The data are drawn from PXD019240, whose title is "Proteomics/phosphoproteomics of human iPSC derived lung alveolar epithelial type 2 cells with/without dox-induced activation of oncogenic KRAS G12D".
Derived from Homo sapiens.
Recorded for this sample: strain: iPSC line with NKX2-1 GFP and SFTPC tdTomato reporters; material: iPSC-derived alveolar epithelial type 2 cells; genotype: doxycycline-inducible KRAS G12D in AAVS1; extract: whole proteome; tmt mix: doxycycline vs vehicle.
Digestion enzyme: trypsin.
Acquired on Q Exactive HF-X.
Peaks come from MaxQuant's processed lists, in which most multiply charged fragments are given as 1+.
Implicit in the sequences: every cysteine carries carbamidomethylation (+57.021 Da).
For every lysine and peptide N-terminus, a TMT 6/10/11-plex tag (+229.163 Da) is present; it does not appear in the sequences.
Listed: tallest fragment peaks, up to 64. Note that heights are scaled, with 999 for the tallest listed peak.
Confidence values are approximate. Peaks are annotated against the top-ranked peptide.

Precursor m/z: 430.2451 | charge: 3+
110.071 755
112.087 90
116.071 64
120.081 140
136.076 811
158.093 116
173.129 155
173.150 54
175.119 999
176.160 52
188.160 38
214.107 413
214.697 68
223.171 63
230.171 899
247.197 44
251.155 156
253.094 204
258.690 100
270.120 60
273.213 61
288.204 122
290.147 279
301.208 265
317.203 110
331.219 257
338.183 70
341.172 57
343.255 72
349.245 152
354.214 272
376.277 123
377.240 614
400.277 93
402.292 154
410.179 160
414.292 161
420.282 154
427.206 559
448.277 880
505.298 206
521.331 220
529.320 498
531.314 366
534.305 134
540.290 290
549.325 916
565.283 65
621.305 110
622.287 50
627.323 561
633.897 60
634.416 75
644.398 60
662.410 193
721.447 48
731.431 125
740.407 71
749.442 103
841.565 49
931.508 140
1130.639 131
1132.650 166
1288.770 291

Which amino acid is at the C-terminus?
It is arginine (R).

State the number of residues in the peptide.
The peptide has 9 residues.

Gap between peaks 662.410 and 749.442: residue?
The interval measures 87.032 and matches serine (S), residue mass 87.032.

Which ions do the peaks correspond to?
y(1) +R (175.119); y(2) +D (290.147); y(3) +H (427.206); y(3)++ (214.107); y(4) +L (540.290); y(5) +S (627.323); y(6) +L (740.407); b(1) +F (377.240); b(2) +A (448.277); b(3) +T (549.325); b(4) +L (662.410); b(5) +S (749.442); y(1)-NH3 (158.093); y(3)-NH3 (410.179); b(3)-H2O (531.314); b(4)-H2O (644.398); b(5)-H2O (731.431); a(1) (349.245); a(2) (420.282); a(3) (521.331); a(4) (634.416); a(5) (721.447); internal HD (253.094); internal SLH (338.183); imm. H (110.071); imm. R-NH3 (112.087); imm. F (120.081); intact tag (230.171)

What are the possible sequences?
FATLSLHDR
Confidence: 99%

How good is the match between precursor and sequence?
Theoretical m/z = 430.2452, thus error = -0.3 ppm.

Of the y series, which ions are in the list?
y1, y2, y3, y4, y5 and y6.